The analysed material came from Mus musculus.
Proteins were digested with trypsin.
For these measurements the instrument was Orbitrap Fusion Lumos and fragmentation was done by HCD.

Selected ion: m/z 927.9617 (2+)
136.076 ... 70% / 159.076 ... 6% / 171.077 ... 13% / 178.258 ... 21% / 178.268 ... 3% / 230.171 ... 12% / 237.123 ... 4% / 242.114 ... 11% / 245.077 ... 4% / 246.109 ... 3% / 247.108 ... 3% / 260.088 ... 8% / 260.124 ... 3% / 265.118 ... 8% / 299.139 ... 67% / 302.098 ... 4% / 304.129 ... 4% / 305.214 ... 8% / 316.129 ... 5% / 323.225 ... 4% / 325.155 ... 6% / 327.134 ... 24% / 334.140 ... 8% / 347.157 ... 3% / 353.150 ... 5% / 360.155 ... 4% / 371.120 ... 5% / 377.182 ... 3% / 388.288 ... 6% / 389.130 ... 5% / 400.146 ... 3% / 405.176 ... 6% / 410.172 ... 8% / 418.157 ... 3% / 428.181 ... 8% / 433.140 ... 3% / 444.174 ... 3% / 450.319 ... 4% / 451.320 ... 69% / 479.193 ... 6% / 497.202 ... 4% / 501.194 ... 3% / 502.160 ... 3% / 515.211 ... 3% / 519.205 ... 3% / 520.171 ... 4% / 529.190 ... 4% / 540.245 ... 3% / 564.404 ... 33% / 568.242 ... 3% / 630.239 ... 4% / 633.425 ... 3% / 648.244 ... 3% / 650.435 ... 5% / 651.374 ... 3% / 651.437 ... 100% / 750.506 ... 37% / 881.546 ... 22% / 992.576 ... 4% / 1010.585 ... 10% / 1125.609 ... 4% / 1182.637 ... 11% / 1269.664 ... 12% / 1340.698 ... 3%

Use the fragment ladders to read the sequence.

In neutral form, the 2+ precursor at m/z 927.9617 has a mass of 1853.909 Da.

Starting from water plus a proton (19.018), the y series reads from the C-terminus:
y1 451.320: +432.302 = K(+304.21)
y2 564.404: +113.084 = L/I
y3 651.437: +87.033 = S
y4 750.506: +99.069 = V
y5 881.546: +131.040 = M
y6 1010.585: +129.039 = E
y7 1125.609: +115.024 = D
y8 1182.637: +57.028 = G
y9 1269.664: +87.027 = S
y10 1340.698: +71.034 = A
Final y -> MH+: 514.22 = residues left unassigned

The b ladder begins at 1.007 (a proton) and is read from the N-terminus:
b2 327.134: +326.127 = a gap consistent with Y + Y
b3 428.181: +101.047 = T
b4 515.211: +87.030 = S

So far the sequence reads [326.127]TSASGDEMVSLK[TMTpro], with masses in place of the unread parts. Any L could be I.

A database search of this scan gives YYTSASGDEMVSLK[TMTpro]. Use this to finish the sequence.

YY accounts for the 326.127 gap (calc. 326.127).
Whole peptide: calculated 1853.904 Da, measured 1853.909.

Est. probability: 99%
Labelled peaks: y(1) (451.320), y(2) (564.404), y(3) (651.437), y(4) (750.506), y(5) (881.546), y(6) (1010.585), y(7) (1125.609), y(8) (1182.637), y(9) (1269.664), y(10) (1340.698), b(2) (327.134), b(3) (428.181), b(4) (515.211), y(3)-H2O (633.425), y(6)-H2O (992.576), b(3)-H2O (410.172), b(4)-H2O (497.202), b(5)-H2O (568.242), a(2) (299.139), int(SA) (159.076), int(YT-CO) (237.123), int(TSA-H2O) (242.114), int(DE) (245.077), int(SAS) (246.109), int(YT-H2O) (247.108), int(SGD) (260.088), int(TSA) (260.124), int(YT) (265.118), int(GDE) (302.098), int(TSAS) (347.157), int(SGDE) (389.130), int(GDEM) (433.140), Imm-Y (136.076), tag ion (305.214)